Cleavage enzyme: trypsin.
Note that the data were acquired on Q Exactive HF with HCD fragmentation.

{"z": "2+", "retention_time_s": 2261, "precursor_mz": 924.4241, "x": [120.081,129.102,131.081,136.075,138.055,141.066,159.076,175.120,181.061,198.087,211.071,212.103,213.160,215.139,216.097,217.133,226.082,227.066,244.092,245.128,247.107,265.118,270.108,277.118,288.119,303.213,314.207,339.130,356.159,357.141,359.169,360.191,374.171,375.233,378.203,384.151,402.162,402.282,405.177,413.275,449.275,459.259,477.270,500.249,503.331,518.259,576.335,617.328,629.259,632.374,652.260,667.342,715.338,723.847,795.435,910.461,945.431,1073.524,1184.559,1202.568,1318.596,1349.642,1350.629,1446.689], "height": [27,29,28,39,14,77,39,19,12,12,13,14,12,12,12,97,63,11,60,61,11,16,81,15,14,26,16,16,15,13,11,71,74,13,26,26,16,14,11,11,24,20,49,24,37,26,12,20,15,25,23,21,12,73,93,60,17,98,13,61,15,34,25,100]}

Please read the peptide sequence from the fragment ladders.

The precursor, m/z 924.4241 with charge state 2+, has neutral mass 1846.834 Da.

y series, reading in from the C-terminus, initial value water plus a proton (19.018):
y2 303.213: +284.195 = possibly K + R
y3 402.282: +99.069 = V
y4 503.331: +101.049 = T
y5 632.374: +129.043 = E
y6 795.435: +163.061 = Y
y7 910.461: +115.026 = D
y8 1073.524: +163.063 = Y
y9 1202.568: +129.044 = E
y10 1349.642: +147.074 = F
y11 1446.689: +97.047 = P
Beyond the last y ion, up to the whole peptide (MH+): 401.15 = a gap, not read here

b ladder as read from the N-terminus, with a proton (1.007) as the base:
b2 159.076: +158.069 = possibly A + S, or G + T
b3 288.119: +129.043 = E
b4 402.162: +114.043 = N

The steps fix <158.069>ENPFEYDYETV<284.195>, where a mass stands for residues that they leave open.

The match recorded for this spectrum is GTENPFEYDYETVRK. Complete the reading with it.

The gap of 158.069 is GT, calculated 158.069.
The gap of 284.195 is RK, calculated 284.196.
The peptide's calculated mass is 1846.837 Da.

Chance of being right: 99%
Peak assignments: {"120.081": "imm F", "129.102": "y1-H2O", "131.081": "a2", "136.075": "imm Y", "141.066": "b2-H2O", "159.076": "b2", "212.103": "NP internal", "216.097": "EN-CO internal", "217.133": "PF-CO internal", "226.082": "EN-H2O internal", "244.092": "EN internal", "245.128": "PF internal", "270.108": "b3-H2O", "277.118": "FE internal", "288.119": "b3", "303.213": "y2", "356.159": "PFE-H2O internal", "359.169": "NPF internal", "374.171": "PFE internal", "384.151": "b4-H2O", "402.162": "b4", "402.282": "y3", "503.331": "y4", "629.259": "b6-NH3", "632.374": "y5", "652.260": "PFEYD internal", "715.338": "y11-NH3^2", "723.847": "y11^2", "795.435": "y6", "910.461": "y7", "1073.524": "y8", "1184.559": "y9-H2O", "1202.568": "y9", "1349.642": "y10", "1446.689": "y11"}